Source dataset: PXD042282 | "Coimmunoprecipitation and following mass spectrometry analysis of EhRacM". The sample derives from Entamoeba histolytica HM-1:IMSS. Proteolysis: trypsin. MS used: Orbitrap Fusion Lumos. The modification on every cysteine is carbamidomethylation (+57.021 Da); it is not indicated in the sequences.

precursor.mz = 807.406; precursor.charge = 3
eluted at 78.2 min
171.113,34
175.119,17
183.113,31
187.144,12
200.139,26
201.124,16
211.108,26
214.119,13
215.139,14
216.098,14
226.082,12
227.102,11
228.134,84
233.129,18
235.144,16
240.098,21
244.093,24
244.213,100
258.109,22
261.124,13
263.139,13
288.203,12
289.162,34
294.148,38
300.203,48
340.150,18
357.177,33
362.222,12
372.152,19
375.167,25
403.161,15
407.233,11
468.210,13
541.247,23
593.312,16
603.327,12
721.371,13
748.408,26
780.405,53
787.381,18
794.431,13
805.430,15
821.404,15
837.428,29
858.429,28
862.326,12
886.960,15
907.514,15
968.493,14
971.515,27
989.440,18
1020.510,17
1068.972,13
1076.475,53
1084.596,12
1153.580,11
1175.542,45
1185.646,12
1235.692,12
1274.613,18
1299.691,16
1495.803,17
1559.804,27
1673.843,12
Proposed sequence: LNEQYVNPYNTILHQWIM[Oxidation]K (0.99)
Elemental formula: C111H166N28O31S | Theoretical neutral mass: 2419.1995 Da | Share of listed intensity explained: 46% | Bonds covered: 15 of 18 | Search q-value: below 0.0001 | Species: Entamoeba histolytica
Fragment assignments: 200.139 is a2, 211.108 is b2-NH3, 228.134 is b2, 294.148 is y2, 340.150 is b3-NH3, 357.177 is b3, 372.152 is NEQ internal, 375.167 is NPY internal, 407.233 is y3, 468.210 is b4-NH3, 593.312 is y4, 721.371 is y5, 748.408 is y12-CH4SO^2, 780.405 is y12^2, 794.431 is y6-CH4SO, 805.430 is y13-CH4SO^2, 837.428 is y13^2, 858.429 is y6, 886.960 is y14^2, 907.514 is y7-CH4SO, 968.493 is y15^2, 971.515 is y7, 1084.596 is y8, 1185.646 is y9, 1235.692 is y10-CH4SO, 1299.691 is y10, 1495.803 is y12-CH4SO, 1559.804 is y12, 1673.843 is y13